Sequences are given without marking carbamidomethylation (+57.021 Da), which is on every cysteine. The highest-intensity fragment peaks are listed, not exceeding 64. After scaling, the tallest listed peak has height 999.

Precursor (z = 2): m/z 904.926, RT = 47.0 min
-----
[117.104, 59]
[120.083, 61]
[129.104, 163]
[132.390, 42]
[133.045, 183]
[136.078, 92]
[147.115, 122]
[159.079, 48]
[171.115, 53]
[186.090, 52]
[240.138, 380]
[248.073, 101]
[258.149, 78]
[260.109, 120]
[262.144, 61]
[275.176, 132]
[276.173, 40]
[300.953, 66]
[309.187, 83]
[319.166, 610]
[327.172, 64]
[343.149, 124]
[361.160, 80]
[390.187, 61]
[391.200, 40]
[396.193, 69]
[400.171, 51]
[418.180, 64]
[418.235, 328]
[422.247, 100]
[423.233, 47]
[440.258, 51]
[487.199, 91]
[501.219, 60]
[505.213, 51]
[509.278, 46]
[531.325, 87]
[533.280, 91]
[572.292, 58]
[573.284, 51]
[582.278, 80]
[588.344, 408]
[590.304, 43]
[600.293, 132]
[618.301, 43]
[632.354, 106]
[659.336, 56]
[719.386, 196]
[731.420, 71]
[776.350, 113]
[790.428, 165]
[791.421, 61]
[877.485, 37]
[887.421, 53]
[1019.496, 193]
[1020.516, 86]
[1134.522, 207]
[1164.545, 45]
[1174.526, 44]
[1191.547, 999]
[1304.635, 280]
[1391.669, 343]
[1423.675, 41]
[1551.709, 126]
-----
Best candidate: GTVCSLGDNDAMGLVGDK (confidence 99%)
Mods: only the fixed ones; Formula: C72H121N21O29S2; Matched intensity: 76%; Precursor neutral mass: 1807.837 Da; Stretches of unproven order: G1-T2, N9-D10
Interpreted peaks: 129.104 is y1-18; 133.045 is imm C(cam); 147.115 is y1; 159.079 is b2; 171.115 is internal-LG; 240.138 is b3-18; 248.073 is internal-CS; 258.149 is b3; 260.109 is internal-VC; 262.144 is y2; 319.166 is y3; 343.149 is internal-TVC-18; 361.160 is internal-TVC; 390.187 is a4; 400.171 is b4-18; 418.180 is b4; 418.235 is y4; 487.199 is b5-18; 505.213 is b5; 531.325 is y5; 588.344 is y6; 590.304 is a6; 600.293 is b6-18; 618.301 is b6; 719.386 is y7; 776.350 is y15^2+; 790.428 is y8; 1019.496 is y10; 1134.522 is y11; 1174.526 is y12-17; 1191.547 is y12; 1304.635 is y13; 1391.669 is y14; 1551.709 is y15

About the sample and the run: Conditions of this sample: material: bacterial cells; medium: meat simulation medium; time: exponential growth phase. The proteins underwent trypsin digestion. Fragmentation was carried out by HCD, with Q Exactive HF-X as the instrument.